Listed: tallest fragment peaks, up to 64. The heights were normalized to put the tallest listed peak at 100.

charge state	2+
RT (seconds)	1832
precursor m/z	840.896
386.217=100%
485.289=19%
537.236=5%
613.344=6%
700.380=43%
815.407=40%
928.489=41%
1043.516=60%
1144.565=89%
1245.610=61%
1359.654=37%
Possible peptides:
  ASYNTTDLDSQVPGGR (prob. 0.99)
Mods: none; Calculated monoisotopic mass: 1679.7751 Da; Explained intensity: 100%; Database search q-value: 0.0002; Measured neutral mass: 1679.777 Da
Fragment matches: 386.217 (y_4), 485.289 (y_5), 613.344 (y_6), 700.380 (y_7), 815.407 (y_8), 928.489 (y_9), 1043.516 (y_10), 1144.565 (y_11), 1245.610 (y_12), 1359.654 (y_13), 537.236 (b_5)

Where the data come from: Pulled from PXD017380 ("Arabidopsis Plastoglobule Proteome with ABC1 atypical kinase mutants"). Organism: Arabidopsis thaliana. Recorded for this sample: strain: Col-0; time: 2.5 weeks growth; medium: soil, 16 hour photoperiod. Protease for the digest: trypsin. These spectra were measured on Q Exactive.